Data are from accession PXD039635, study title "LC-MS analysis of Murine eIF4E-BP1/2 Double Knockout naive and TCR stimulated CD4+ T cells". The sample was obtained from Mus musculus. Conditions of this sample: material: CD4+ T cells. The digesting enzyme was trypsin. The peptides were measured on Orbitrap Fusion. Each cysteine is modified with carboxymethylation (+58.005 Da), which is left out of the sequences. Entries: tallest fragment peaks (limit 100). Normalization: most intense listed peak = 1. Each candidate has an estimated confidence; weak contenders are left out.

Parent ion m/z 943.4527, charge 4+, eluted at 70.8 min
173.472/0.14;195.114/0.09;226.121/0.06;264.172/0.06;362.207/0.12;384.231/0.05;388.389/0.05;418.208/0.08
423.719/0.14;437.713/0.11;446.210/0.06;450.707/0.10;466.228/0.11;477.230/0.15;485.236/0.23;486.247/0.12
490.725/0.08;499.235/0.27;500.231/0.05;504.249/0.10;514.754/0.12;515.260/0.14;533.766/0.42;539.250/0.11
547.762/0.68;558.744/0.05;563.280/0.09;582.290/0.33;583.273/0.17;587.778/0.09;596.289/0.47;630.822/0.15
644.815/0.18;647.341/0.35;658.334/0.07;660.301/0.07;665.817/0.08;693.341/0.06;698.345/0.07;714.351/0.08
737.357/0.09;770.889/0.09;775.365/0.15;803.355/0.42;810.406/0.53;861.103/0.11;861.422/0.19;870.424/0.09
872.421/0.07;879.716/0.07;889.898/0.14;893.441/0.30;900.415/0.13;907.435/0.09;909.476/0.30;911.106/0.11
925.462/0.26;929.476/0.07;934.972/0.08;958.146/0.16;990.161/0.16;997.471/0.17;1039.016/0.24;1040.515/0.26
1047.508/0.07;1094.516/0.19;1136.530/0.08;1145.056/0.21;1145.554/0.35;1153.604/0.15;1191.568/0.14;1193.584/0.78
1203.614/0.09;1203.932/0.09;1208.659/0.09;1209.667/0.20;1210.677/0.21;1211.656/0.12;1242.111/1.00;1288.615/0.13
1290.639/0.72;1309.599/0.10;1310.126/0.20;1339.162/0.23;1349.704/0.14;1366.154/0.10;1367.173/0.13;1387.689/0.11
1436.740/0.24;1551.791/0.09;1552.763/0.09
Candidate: YGPQYGHPPPPPPPPDYGPHADSPVLMVYGLDQSK 0.99
Mods: none | Elemental formula: C175H248N42O50S | Calculated monoisotopic mass: 3769.7875 Da | Mass error: -1.5 ppm | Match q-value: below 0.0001 | Organism: Mus musculus | Order taken from the database: Y1-Q4, Y5-H7, P15-D16, Y17-A21, D22-V25, G30-L31, Q33-K35
What each peak is:
mz,ion
1242.111,y23++
1193.584,y22++
1290.639,y24++
547.762,b10++
810.406,y7
596.289,b11++
803.355,b7
647.341,y6
1145.554,y21++ M+1
909.476,y8
499.235,b9++
925.462,y26+++
1040.515,y9
1039.016,y19++
1339.162,y25++
1145.056,y21++
1094.516,b10
644.815,b12++
997.471,b9
990.161,y28+++
1153.604,y10
477.230,y4
1191.568,b11
900.415,b8
1288.615,b12
362.207,y3
911.106,b26+++
539.250,b10-NH3++
1387.689,y26++
504.249,internal-PPPPD
450.707,b8++
1366.154,b26++
195.114,internal-PP
1551.791,y14
587.778,b11-NH3++
490.725,b9-NH3++
693.341,b13++
226.121,internal-PQ
446.210,b4